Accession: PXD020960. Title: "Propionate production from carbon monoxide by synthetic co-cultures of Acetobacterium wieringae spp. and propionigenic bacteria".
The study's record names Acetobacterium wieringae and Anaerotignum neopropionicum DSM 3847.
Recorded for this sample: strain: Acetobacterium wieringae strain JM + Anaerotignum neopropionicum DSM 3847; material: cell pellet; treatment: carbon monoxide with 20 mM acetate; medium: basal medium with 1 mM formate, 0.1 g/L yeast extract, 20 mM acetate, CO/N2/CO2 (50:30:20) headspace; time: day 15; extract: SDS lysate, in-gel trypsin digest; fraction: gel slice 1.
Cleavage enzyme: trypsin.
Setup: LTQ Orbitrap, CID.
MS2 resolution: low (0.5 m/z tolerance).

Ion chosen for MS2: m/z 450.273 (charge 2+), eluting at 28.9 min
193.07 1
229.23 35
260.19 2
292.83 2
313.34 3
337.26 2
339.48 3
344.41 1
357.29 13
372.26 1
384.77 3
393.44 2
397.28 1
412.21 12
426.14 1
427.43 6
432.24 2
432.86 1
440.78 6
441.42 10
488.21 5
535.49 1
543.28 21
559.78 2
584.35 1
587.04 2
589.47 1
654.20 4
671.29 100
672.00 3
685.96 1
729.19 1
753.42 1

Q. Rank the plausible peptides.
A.
1. KALVMQPL 99%

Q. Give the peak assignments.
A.
y2	229.23
b3	313.34
y3	357.29
b7^2	384.77
b4	412.21
precursor-H2O^2	441.42
y4	488.21
b5	543.28
b6-NH3	654.20
b6	671.29

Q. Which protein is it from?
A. Pyruvate:ferredoxin oxidoreductase (nifJ_3, A0A136WEC6, Anaerotignum neopropionicum), residues 762 to 769.

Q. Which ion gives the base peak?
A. Assignment for m/z 671.29: b6, i.e. the first 6 residues (KALVMQ), charge 1+.

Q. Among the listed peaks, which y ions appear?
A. y2, y3 and y4.